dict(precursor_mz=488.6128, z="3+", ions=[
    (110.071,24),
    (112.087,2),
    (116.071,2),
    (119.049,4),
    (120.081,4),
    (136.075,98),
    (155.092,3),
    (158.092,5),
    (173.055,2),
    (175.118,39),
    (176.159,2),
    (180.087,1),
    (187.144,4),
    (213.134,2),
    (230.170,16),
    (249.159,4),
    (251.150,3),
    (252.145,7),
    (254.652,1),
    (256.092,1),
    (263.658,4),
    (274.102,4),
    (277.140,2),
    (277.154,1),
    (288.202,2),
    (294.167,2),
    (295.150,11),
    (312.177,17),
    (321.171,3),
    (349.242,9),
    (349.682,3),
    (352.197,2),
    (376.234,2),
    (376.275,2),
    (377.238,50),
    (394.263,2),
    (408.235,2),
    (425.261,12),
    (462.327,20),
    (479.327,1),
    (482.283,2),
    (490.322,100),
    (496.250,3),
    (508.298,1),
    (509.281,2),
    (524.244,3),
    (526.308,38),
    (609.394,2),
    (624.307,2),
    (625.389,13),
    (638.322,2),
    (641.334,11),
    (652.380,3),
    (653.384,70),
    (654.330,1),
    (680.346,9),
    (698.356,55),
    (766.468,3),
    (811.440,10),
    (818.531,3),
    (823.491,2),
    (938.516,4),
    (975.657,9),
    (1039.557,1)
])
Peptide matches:
#1 [TMT6plex]-FIYIGDTLHR [99%]
Elemental formula: C66[13C]4H107N16[15N]O17
Theoretical neutral mass: 1462.8135 Da
Cleavages seen: 9 of 9
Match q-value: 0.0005
Protein match: CAS family C-terminal domain-containing protein (NEMVEDRAFT_v1g81089, A7RHE4)
Organism: Nematostella vectensis
Observed mass: 1462.817 Da
Order not shown by the fragments: none
Assigned peaks: [(490.322, "b2"), (136.075, "imm(Y)"), (653.384, "b3"), (698.356, "y6"), (377.238, "b1"), (175.118, "y1"), (526.308, "y4"), (110.071, "imm(H)"), (462.327, "a2"), (312.177, "y2"), (230.170, "tag ion"), (625.389, "a3"), (425.261, "y3"), (295.150, "y2-17"), (641.334, "y5"), (811.440, "y7"), (349.242, "a1"), (680.346, "y6-18"), (158.092, "y1-17"), (938.516, "b6"), (120.081, "imm(F)"), (274.102, "int GDT"), (249.159, "int IY-28"), (263.658, "y4^2+"), (766.468, "b4"), (251.150, "int LH"), (349.682, "y6^2+"), (321.171, "y5^2+"), (112.087, "imm(R-17)"), (509.281, "y4-17"), (213.134, "y3^2+"), (294.167, "y2-18"), (823.491, "b5"), (624.307, "y5-17"), (173.055, "int GD"), (408.235, "y3-17"), (352.197, "int TLH"), (508.298, "y4-18"), (254.652, "y4-18^2+"), (256.092, "int GDT-18"), (1039.557, "b7"), (277.154, "int IY")]

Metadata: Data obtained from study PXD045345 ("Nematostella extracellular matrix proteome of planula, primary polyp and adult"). Organism(s): Nematostella vectensis. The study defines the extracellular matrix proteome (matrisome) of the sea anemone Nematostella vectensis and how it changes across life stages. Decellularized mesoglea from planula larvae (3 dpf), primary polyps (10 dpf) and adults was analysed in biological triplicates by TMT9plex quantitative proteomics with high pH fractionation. Sample conditions: material: decellularized mesoglea (extracellular matrix). Enzyme used for proteolysis: trypsin. The spectra were recorded on Q Exactive.